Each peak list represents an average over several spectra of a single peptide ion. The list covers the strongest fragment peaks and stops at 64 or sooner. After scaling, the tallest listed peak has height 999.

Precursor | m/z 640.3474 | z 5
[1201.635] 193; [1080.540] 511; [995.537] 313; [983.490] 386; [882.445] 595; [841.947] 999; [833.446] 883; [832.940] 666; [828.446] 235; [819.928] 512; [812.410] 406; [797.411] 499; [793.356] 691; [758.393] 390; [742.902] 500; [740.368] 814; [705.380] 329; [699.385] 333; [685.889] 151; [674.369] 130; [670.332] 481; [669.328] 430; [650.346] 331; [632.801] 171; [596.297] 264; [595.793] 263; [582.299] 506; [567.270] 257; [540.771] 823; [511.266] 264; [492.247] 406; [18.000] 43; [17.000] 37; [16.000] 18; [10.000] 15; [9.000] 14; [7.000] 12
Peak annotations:
511.27  y4
582.30  y5
669.33  y6
740.37  y7
882.45  y9
983.49  y10
492.25  y10^2
1080.54  y11
540.77  y11^2
758.39  y15^2
674.37  b6
1201.64  b10
699.39  b12^2
742.90  b13^2
841.95  b15^2
995.54  b18^2
595.79  y12-18^2
596.30  y12-17^2
832.94  b15-18^2
833.45  b15-17^2
Interpretation: SVFLLNHRPHPVSPTPPLQPTAAASAQHAR, fairly high, 90%
PTMs: none
Elemental formula: C143H225N45O39
Explained intensity: 70%
Cleavages seen: 13 of 29
Residues the ladder does not order: S1-N6, H7-H10, P11-V12, P14-T15, P16-L18, Q27-R30

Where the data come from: The sample is from Zea mays. Dissociation method: CID.